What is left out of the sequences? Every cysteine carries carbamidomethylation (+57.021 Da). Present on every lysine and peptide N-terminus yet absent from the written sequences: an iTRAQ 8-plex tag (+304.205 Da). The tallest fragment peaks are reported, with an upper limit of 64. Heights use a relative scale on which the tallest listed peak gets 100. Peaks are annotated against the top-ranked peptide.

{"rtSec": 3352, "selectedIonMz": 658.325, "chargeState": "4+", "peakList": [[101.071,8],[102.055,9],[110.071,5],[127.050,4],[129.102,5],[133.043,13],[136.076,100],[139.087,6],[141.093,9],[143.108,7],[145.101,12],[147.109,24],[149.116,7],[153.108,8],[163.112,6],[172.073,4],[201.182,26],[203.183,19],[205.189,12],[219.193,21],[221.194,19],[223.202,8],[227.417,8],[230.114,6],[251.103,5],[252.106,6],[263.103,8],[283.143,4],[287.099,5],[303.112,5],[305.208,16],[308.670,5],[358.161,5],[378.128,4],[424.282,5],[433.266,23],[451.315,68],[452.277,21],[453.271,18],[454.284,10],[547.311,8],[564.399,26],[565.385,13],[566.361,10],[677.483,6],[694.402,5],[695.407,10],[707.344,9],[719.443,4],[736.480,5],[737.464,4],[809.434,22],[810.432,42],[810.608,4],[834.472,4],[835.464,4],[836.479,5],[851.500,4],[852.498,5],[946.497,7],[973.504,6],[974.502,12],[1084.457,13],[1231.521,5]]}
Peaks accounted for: 451.315: y_1; 564.399: y_2; 677.483: y_3; 433.266: b_1; 547.311: b_2; 707.344: b_3; 1084.457: b_6; 1231.521: b_7; 303.112: internal-CAA; 378.128: internal-FDD; 101.071: Q immonium; 102.055: E immonium; 133.043: C(cam) immonium; 136.076: Y immonium; 305.208: intact tag
Suggested sequence: QNCFDDFQCAAEYLIK
Confidence: confident
Modified residues: only the fixed ones
Theoretical neutral mass: 2629.2766 Da
Cleavages seen: 8 of 15
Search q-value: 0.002
Precursor neutral mass: 2629.271 Da
Residues whose order the peaks leave open: F4-D6, Q8-Y13

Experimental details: Material from Capra hircus was analysed. The protease used was trypsin. Acquisition instrument: Q Exactive HF.